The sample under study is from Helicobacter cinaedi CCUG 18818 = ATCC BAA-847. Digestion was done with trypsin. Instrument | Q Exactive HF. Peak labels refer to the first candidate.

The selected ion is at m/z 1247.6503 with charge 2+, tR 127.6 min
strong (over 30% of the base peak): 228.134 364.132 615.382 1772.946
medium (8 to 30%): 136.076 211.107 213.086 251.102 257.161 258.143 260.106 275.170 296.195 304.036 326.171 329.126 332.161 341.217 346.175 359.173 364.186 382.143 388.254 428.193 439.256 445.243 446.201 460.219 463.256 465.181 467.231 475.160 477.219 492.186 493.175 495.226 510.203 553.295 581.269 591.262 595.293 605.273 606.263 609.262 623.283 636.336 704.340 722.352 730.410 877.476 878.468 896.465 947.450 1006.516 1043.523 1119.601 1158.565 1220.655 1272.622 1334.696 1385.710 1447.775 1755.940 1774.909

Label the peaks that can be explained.
275.170 (y2 +QK); 388.254 (y3 +I); 615.382 (y5 +NL); 730.410 (y6 +D); 877.476 (y7 +F); 1006.516 (y8 +E); 1119.601 (y9 +L); 1220.655 (y10 +T); 1334.696 (y11 +N); 1447.775 (y12 +L); 1772.946 (y15 +PDL); 228.134 (b2 +VQ); 359.173 (b3 +M); 446.201 (b4 +S); 609.262 (b5 +Y); 722.352 (b6 +L); 257.161 (y2-H2O); 258.143 (y2-NH3); 878.468 (y15-NH3^2); 211.107 (b2-NH3); 428.193 (b4-H2O); 591.262 (b5-H2O); 704.340 (b6-H2O); 213.086 (internal PD); 251.102 (internal SY); 260.106 (internal QM); 326.171 (internal LPD); 341.217 (internal LLN); 346.175 (internal SYL-H2O); 364.132 (internal MSY-H2O); 364.186 (internal SYL); 382.143 (internal MSY); 439.256 (internal LPDL); 495.226 (internal MSYL); 510.203 (internal QMSY); 553.295 (internal PDLLN); 136.076 (immonium Y)

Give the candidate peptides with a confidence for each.
* VQMSYLPDLLNTLEFDNLIQK: 99%

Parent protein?
HdrB-like C-terminal domain-containing protein (HCBAA847_0999, A0AAI8MIQ8), residues 115 to 135.

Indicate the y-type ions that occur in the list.
y2, y3, y5, y6, y7, y8, y9, y10, y11, y12 and y15.